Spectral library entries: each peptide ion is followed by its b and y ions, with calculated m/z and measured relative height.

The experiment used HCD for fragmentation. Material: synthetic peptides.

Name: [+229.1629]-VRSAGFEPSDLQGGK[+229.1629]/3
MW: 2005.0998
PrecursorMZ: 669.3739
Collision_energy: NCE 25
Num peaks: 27
309.692 50 y4²⁺
366.234 30 y5²⁺
376.276 50 y1
424.253 20 b6²⁺
433.297 100 y2
488.774 350 b7²⁺
490.319 539 y3
515.790 210 y8²⁺
537.301 50 b8²⁺
580.311 20 y9²⁺
580.817 40 b9²⁺
618.377 300 y4
638.330 999 b10²⁺
694.872 440 b11²⁺
731.461 310 y5
758.901 609 b12²⁺
787.412 120 b13²⁺
815.923 40 b14²⁺
839.442 10 y14²⁺
846.488 30 y6
847.499 30 b6
933.520 30 y7
976.541 170 b7
1030.573 150 y8
1160.626 20 b9
1275.653 60 b10
1388.737 60 b11

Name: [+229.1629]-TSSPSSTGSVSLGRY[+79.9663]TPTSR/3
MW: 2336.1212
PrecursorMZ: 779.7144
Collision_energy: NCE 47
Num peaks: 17
175.119 809 y1
262.151 320 y2
331.218 320 b1
363.199 70 y3
418.250 410 b2
460.251 390 y4
505.282 999 b3
561.299 130 y5
689.367 320 b5
767.407 40 b14²⁺
776.399 160 b6
804.329 90 y6
877.446 160 b7
934.468 110 b8
1021.500 140 b9
1120.568 90 b10
1320.684 40 b12

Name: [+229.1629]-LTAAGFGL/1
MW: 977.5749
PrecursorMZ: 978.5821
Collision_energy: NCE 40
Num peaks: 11
189.123 50 y2
336.192 30 y3
343.254 799 b1
393.213 20 y4
444.302 929 b2
464.250 20 y5
515.339 999 b3
586.376 789 b4
643.398 819 b5
790.466 300 b6
847.488 160 b7

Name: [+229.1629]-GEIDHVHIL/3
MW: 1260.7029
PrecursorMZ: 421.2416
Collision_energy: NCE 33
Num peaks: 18
132.102 210 y1
245.186 140 y2
287.192 50 b1
309.690 50 y5²⁺
367.203 20 y6²⁺
382.245 80 y3
391.206 999 b5²⁺
416.234 460 b2
440.740 380 b6²⁺
481.313 40 y4
509.269 669 b7²⁺
529.318 140 b3
565.811 40 b8²⁺
618.372 30 y5
644.345 749 b4
733.399 30 y6
781.404 589 b5
880.473 789 b6

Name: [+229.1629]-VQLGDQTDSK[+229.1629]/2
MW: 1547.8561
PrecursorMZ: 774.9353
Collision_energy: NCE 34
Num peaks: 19
329.239 509 b1
376.276 130 y1
457.297 509 b2
463.308 999 y2
570.381 250 b3
578.335 110 y3
610.820 20 y9²⁺
627.403 90 b4
679.382 120 y4
742.430 639 b5
807.441 410 y5
870.488 90 b6
922.468 70 y6
971.536 60 b7
979.489 380 y7
1086.563 549 b8
1092.573 230 y8
1173.595 40 b9
1220.632 240 y9

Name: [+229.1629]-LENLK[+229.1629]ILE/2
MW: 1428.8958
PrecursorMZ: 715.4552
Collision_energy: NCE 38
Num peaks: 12
261.145 30 y2
343.254 310 b1
472.297 290 b2
528.845 999 b5²⁺
585.387 829 b6²⁺
586.340 240 b3
641.929 549 b7²⁺
699.424 210 b4
731.486 170 y4
844.570 80 y5
958.613 120 y6
1087.656 140 y7

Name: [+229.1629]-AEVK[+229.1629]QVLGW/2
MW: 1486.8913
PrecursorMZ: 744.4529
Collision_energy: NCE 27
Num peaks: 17
205.097 20 y1
262.119 20 y2
301.207 50 b1
375.203 10 y3
430.250 70 b2
443.792 40 b4²⁺
507.821 140 b5²⁺
529.318 40 b3
557.355 519 b6²⁺
613.897 999 b7²⁺
642.408 420 b8²⁺
886.576 20 b4
959.588 70 y6
1014.635 20 b5
1058.656 60 y7
1113.703 30 b6
1187.699 50 y8

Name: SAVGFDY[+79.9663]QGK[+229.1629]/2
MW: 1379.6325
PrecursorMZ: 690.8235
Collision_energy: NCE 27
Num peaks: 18
159.076 150 b2
258.145 160 b3
315.166 250 b4
376.276 350 y1
433.297 639 y2
460.210 210 y5²⁺
462.235 110 b5
533.744 420 y6²⁺
561.356 460 y3
562.255 939 y7²⁺
577.262 100 b6
611.789 999 y8²⁺
647.308 80 y9²⁺
804.385 310 y4
919.412 629 y5
948.350 80 b8
1066.481 170 y6
1123.502 420 y7

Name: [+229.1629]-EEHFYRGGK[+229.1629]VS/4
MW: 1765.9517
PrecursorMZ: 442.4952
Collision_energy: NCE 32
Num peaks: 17
106.050 30 y1
205.118 10 y2
313.161 160 b3²⁺
359.213 160 b1
386.695 20 b4²⁺
427.242 90 y9³⁺
470.256 30 y10³⁺
488.255 519 b2
498.295 410 y7²⁺
521.621 130 b9³⁺
554.644 30 b10³⁺
571.830 999 y8²⁺
625.314 150 b3
640.359 50 y9²⁺
676.419 60 y5
704.880 20 y10²⁺
772.383 10 b4

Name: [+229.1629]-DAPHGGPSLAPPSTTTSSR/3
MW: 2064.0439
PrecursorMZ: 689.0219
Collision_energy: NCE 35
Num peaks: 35
175.119 95 y1
262.151 24 y2
325.677 380 b4²⁺
345.197 143 b1
349.183 36 y3
354.187 500 b5²⁺
382.698 999 b6²⁺
416.234 392 b2
418.709 190 y8²⁺
431.224 143 b7²⁺
450.231 48 y4
467.235 654 y9²⁺
474.740 606 b8²⁺
513.287 238 b3
531.282 155 b9²⁺
551.278 48 y5
566.801 226 b10²⁺
650.346 250 b4
651.338 71 y13²⁺
652.326 59 y6
707.367 95 b5
708.360 36 y15²⁺
739.358 95 y7
764.389 119 b6
836.411 297 y8
933.464 714 y9
948.474 24 b8
1004.501 155 y10
1061.558 36 b9
1117.585 36 y11
1132.595 59 b10
1204.617 24 y12
1301.670 24 y13
1358.691 12 y14
1415.713 12 y15

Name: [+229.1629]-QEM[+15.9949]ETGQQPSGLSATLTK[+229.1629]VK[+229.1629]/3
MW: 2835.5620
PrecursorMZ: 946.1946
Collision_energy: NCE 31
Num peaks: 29
358.229 200 b1
376.276 559 y1
467.328 80 y4²⁺
475.344 280 y2
487.271 220 b2
523.871 70 y5²⁺
574.394 190 y6²⁺
609.913 150 y7²⁺
653.429 370 y8²⁺
709.971 90 y9²⁺
738.482 200 y10²⁺
763.349 210 b4
830.524 999 y12²⁺
832.602 180 y3
864.397 270 b5
933.650 410 y4
987.093 210 y15²⁺
1037.617 170 y16²⁺
1046.734 190 y5
1049.477 350 b7
1147.781 310 y6
1175.656 90 y18²⁺
1177.536 949 b8
1181.620 230 b18²⁺
1218.819 180 y7
1231.154 230 b19²⁺
1240.177 120 y19²⁺
1305.851 340 y8
1660.041 220 y12

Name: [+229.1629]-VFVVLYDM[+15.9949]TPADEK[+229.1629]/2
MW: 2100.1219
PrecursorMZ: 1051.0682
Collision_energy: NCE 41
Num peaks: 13
329.239 759 b1
376.276 340 y1
476.307 999 b2
505.318 539 y2
575.375 869 b3
620.345 120 y3
674.444 569 b4
691.382 40 y4
787.528 210 b5
788.435 529 y5
889.483 50 y6
950.591 40 b6
1065.618 70 b7

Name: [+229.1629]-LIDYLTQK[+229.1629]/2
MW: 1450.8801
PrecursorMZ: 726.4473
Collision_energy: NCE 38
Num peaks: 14
343.254 839 b1
376.276 759 y1
456.338 320 b2
504.334 340 y2
571.365 999 b3
605.382 500 y3
718.466 280 y4
734.429 400 b4
847.513 230 b5
881.529 529 y5
948.560 140 b6
996.556 220 y6
1076.619 150 b7
1109.640 260 y7